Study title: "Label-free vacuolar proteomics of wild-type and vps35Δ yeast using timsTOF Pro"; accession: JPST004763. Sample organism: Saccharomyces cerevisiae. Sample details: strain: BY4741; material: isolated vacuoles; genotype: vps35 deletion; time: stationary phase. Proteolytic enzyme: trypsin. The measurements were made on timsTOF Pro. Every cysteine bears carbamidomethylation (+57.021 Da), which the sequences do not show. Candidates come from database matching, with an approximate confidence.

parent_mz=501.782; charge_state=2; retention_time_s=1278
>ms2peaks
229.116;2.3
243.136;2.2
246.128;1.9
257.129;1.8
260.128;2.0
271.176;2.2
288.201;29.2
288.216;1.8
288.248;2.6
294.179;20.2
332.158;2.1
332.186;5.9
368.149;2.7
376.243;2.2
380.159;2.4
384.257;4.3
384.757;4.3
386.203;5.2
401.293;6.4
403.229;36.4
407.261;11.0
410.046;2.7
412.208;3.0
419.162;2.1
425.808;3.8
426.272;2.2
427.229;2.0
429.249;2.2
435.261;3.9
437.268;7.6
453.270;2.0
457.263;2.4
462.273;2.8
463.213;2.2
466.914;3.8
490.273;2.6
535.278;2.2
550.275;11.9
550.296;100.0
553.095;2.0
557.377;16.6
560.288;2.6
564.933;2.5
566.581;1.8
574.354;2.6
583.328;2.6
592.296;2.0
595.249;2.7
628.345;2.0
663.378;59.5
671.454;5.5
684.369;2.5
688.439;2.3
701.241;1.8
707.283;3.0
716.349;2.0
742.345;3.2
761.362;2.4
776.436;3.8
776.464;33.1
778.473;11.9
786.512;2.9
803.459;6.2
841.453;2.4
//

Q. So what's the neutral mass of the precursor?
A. 1001.549 Da = 2 × (m/z − 1.00728).

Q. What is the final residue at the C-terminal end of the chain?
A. R (arginine).

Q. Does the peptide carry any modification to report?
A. No, nothing to report.

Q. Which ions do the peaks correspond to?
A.
288.20,y2 +IR
403.23,y3 +D
550.30,y4 +F
663.38,y5 +L
776.46,y6 +L
437.27,y7(2+) +P
453.27,b4
271.18,y2-NH3
386.20,y3-NH3
435.26,b4-H2O
229.12,internal DI

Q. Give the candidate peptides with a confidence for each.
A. {"EPLLFDIR": "99%"}

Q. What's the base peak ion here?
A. m/z 550.296 represents y4, namely the last 4 residues (FDIR), charge 1+.

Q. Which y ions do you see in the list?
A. y2, y3, y4, y5, y6 and y7.

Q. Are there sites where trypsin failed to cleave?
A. There are none.